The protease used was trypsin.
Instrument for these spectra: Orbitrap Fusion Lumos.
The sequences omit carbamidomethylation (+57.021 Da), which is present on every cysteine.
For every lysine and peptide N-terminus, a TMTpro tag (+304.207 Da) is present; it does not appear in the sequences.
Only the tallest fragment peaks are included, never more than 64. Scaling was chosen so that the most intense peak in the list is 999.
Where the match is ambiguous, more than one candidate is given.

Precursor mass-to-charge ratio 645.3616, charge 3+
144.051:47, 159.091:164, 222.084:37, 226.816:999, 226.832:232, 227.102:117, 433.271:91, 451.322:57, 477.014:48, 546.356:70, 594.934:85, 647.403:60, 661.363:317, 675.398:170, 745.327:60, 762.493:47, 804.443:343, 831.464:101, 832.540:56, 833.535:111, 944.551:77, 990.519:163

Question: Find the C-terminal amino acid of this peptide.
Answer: Arginine [R].

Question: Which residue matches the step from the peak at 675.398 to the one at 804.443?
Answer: The step is 129.045; glutamate (E) has residue mass 129.043 and matches it.

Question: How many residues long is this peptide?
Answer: 13 residues.

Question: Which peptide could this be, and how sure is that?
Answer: {"QLEEWLAVPLFER": "99%"}

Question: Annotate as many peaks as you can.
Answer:
159.091	imm W
433.271	b_1
546.356	b_2
647.403	a_3
661.363	y_5
675.398	b_3
804.443	b_4
831.464	y_7
944.551	y_8
990.519	b_5

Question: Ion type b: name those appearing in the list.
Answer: b1, b2, b3, b4 and b5.

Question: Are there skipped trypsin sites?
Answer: Missed cleavages: none.

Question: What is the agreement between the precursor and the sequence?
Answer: Taking 645.3617 as the calculated m/z, the error equals -0.2 ppm.